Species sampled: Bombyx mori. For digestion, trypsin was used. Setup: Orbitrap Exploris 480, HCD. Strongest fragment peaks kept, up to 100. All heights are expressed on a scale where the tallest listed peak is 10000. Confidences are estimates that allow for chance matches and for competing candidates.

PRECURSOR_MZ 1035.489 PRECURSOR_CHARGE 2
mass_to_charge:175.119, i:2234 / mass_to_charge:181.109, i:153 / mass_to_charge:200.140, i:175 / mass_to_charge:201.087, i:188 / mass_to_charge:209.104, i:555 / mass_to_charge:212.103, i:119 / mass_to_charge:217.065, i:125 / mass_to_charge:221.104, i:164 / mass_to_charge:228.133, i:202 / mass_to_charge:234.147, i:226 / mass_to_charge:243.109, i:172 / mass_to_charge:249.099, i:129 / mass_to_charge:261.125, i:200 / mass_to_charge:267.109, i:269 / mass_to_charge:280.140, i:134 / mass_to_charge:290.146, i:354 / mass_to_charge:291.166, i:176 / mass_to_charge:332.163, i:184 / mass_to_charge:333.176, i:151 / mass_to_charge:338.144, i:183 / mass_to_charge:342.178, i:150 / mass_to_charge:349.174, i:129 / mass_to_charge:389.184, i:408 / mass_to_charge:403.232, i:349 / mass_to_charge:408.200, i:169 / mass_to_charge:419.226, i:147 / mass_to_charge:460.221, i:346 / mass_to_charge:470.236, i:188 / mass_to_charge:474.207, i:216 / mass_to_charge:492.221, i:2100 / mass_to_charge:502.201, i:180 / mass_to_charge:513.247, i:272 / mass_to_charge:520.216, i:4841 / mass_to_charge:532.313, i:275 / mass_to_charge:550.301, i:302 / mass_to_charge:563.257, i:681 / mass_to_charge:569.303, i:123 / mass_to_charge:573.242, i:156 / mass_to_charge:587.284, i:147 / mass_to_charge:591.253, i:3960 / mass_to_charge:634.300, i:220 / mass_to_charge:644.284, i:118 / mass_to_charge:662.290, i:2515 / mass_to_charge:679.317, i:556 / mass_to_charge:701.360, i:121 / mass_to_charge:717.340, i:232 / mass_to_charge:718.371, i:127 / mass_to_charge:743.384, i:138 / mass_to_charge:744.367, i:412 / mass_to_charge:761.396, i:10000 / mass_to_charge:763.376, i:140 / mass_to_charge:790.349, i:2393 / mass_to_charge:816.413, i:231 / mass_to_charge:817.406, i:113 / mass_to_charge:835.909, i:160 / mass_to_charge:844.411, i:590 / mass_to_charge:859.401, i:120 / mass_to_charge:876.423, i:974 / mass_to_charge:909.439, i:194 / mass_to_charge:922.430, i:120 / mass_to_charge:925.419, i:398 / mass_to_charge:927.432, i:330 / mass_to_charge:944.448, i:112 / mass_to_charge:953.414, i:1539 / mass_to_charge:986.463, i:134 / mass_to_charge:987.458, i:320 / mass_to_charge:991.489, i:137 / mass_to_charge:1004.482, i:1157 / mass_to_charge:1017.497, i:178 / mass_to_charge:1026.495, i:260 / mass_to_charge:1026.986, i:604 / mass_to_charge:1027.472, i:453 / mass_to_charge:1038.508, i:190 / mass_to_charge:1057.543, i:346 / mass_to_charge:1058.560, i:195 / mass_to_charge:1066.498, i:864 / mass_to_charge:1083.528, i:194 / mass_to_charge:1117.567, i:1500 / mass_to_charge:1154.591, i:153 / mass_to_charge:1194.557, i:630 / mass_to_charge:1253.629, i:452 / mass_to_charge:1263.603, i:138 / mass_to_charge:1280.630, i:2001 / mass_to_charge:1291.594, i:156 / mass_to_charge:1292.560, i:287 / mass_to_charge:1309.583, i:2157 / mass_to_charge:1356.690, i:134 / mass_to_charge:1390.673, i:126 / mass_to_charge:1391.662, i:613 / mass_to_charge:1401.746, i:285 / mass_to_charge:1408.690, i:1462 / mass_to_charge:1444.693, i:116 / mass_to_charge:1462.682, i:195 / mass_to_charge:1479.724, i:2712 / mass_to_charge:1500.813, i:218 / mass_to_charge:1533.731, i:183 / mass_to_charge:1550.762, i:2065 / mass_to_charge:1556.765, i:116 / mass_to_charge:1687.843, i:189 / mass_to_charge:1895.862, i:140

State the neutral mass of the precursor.
The value is 2068.963 Da, the product of (m/z − 1.00728) and 2.

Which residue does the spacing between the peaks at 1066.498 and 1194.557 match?
Observed 128.059, residue mass 128.059, matched to glutamine (Q).

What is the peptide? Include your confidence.
(pyro)-QAAEHAAQYLQDPNFLDR (confidence 0.99)

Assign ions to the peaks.
y6: 761.396
b5: 520.216
b6: 591.253
y12: 1479.724
b7: 662.290
b8: 790.349
y1: 175.119
b12: 1309.583
a5: 492.221
y13: 1550.762
y10: 1280.630
b9: 953.414
y9: 1117.567
y11: 1408.690
y8: 1004.482
y7: 876.423
b10: 1066.498
a6: 563.257
b11: 1194.557
y11-NH3: 1391.662
parent-NH3(2+): 1026.986
y14(2+): 844.411
int HA: 209.104
y6-NH3: 744.367
a9: 925.419
y2: 290.146
y3: 403.232
y8-NH3: 987.458
y4: 550.301
b12-NH3: 1292.560
int EH: 267.109
a7: 634.300
a10: 1038.508
int AE: 201.087
int AEH: 338.144
y13-NH3: 1533.731
b5-H2O: 502.201
int HAAQ: 408.200
y14-NH3(2+): 835.909
b6-H2O: 573.242
int HA-CO: 181.109
int PNFLD: 587.284
b17: 1895.862
y6-H2O: 743.384
y10-NH3: 1263.603
int HAA: 280.140
y8-H2O: 986.463
int EH-H2O: 249.099
y11-H2O: 1390.673
y7-NH3: 859.401
int PN: 212.103
b7-H2O: 644.284
y16(2+): 944.448

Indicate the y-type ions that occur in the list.
y1, y2, y3, y4, y6, y7, y8, y9, y10, y11, y12, y13, y14 and y16.